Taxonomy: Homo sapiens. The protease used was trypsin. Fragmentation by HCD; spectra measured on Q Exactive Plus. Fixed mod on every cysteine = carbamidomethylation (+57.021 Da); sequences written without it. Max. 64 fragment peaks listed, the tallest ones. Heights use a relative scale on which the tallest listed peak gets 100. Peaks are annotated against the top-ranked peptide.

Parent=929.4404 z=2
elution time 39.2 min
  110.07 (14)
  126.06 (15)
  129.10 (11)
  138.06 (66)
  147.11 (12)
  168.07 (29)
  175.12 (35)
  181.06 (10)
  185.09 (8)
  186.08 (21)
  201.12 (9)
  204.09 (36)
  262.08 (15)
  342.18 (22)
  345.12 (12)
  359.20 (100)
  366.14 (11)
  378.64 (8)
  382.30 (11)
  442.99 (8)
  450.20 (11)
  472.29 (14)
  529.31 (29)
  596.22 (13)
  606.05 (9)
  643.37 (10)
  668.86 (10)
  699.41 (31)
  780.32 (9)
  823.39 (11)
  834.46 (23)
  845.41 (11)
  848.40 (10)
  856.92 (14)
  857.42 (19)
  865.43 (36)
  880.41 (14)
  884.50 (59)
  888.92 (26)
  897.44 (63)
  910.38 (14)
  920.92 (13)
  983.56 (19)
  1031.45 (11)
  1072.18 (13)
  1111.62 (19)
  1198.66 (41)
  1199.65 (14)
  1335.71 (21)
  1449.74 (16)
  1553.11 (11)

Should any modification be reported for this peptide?
Yes, this peptide has oxidation on M2 and oxidation on M3.

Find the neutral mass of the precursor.
A neutral mass of 1856.866 Da follows from (m/z − 1.00728) × 2.

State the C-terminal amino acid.
R, that is, arginine.

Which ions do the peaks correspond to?
imm. H = 110.07; y1 = 175.12; int(PS) = 185.09; b2 = 262.08; y3-17 = 342.18; b3-64 = 345.12; y3 = 359.20; y4 = 472.29; y5 = 529.31; b5-64 = 596.22; y7 = 699.41; y9 = 884.50; p-64(2+) = 897.44; b8-64 = 910.38; p-17(2+) = 920.92; y10 = 983.56; y11 = 1111.62; y12 = 1198.66; y13 = 1335.71

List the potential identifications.
NM(ox)M(ox)NHSQVGQGIGIPSR, secure, 99%

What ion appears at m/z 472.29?
What appears at m/z 472.29 is y4, namely the last 4 residues (IPSR), charge 1+.

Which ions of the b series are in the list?
b2.